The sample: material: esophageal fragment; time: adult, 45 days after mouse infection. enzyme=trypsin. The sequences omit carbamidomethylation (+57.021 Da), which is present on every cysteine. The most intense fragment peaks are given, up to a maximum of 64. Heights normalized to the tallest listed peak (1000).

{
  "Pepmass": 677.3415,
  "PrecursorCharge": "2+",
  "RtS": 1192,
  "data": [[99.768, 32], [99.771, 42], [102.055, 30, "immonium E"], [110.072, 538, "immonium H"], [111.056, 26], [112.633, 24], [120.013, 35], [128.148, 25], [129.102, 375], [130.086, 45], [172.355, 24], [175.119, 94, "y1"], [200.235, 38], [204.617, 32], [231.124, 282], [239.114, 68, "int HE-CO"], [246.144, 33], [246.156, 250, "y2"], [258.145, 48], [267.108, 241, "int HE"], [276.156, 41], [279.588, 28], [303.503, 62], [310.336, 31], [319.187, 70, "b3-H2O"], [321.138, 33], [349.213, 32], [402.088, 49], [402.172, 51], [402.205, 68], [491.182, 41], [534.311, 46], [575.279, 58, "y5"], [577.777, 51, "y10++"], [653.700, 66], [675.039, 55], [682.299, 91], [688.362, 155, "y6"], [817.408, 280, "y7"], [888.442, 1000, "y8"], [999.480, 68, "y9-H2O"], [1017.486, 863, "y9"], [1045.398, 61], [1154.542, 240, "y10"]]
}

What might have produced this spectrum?
AKHEAELEAEAR (prob. 99%)